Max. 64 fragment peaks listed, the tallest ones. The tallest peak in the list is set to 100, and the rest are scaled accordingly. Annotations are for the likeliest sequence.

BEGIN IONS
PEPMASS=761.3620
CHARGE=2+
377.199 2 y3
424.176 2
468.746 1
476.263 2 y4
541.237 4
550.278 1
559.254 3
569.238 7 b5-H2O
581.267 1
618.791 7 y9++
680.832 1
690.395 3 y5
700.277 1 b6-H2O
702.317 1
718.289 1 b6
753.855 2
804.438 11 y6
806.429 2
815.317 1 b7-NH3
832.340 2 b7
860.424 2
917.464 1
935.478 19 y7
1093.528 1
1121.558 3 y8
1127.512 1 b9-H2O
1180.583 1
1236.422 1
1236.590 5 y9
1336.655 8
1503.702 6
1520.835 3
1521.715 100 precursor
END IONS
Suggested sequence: EGVDWMNK[hydroxyisobutyryl]VMAR, probable
Modified residues: hydroxyisobutyrylation on K8
Calculated monoisotopic mass: 1520.7116 Da
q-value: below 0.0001
Protein match: NADH dehydrogenase [ubiquinone] flavoprotein 1, mitochondrial (Ndufv1, Q91YT0)
Position in protein: 387-398
Organism: Mus musculus
Precursor neutral mass: 1520.709 Da
Stretches of unproven order: E1-V3, M10-R12

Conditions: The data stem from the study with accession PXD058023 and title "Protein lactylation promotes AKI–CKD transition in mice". Organism(s): Mus musculus. Sample conditions: material: kidney. Cleaved with trypsin. Instrument: timsTOF Pro. Multiply charged fragments may be listed at their singly charged m/z, since the data were charge-deconvoluted.